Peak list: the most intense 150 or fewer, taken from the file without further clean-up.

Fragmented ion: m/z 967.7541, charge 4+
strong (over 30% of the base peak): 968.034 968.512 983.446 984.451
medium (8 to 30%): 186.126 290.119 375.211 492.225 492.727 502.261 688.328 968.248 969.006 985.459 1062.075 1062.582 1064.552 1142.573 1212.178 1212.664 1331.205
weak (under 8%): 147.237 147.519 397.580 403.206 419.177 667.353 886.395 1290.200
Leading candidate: MSALPENLLLQVAAVLHDPVTTTDELIPSGETSSYR - toss-up, 60%
Annotation:
886.395	y8
983.446	y9
492.225	y9^2+
290.119	b3
403.206	b4
375.211	a4
419.177	internal TTTD
492.727	y9^2+ 13C
984.451	y9 13C
985.459	y9 13C2

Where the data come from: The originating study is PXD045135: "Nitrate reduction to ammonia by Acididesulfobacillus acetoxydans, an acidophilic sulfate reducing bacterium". Origin (species): Acididesulfobacillus acetoxydans. Sample details: strain: DSM 29876; material: cells; medium: anoxic basal medium with glycerol and yeast extract; time: mid-exponential phase; treatment: sulfate as electron acceptor (20 mM sulfate). Peptides were generated by digestion with trypsin. How were the spectra acquired? On Orbitrap Exploris 480, using HCD.